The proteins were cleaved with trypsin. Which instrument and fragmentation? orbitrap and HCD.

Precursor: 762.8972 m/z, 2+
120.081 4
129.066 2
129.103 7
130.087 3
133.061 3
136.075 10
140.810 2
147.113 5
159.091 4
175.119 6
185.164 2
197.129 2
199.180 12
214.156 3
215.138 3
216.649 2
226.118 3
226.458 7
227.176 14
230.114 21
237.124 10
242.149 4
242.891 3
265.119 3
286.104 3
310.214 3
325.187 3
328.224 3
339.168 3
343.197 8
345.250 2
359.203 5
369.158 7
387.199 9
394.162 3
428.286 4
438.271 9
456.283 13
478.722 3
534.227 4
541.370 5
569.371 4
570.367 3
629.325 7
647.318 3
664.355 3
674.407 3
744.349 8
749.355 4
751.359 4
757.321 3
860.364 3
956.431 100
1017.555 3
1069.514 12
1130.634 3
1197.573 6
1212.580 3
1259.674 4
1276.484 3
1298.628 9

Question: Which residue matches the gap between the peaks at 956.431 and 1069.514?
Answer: The match is leucine or isoleucine (L/I): gap 113.083, residue mass 113.084.

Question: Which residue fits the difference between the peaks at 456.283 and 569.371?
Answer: Delta = 113.088; match: leucine or isoleucine (L/I) (residue mass 113.084).

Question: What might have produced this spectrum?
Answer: LLTQIPDDLEPDR
ID confidence: 99%
Other candidates: none

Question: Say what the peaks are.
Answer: 175.12 y_1 +R; 387.20 y_3 +PD; 629.33 y_5 +LE; 744.35 y_6 +D; 956.43 y_8 +PD; 478.72 y_8++; 1069.51 y_9 +I; 1197.57 y_10 +Q; 1298.63 y_11 +T; 227.18 b_2 +LL; 328.22 b_3 +T; 456.28 b_4 +Q; 569.37 b_5 +I; 310.21 b_3-H2O; 438.27 b_4-H2O; 199.18 a_2; 428.29 a_4; 541.37 a_5; 197.13 internal LT-H2O; 214.16 internal QI-CO; 215.14 internal LT; 230.11 internal TQ; 242.15 internal QI; 325.19 internal LTQ-H2O; 343.20 internal LTQ

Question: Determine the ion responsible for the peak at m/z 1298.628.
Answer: The ion y_11 accounts for m/z 1298.628: the last 11 residues (TQIPDDLEPDR), charge 1+.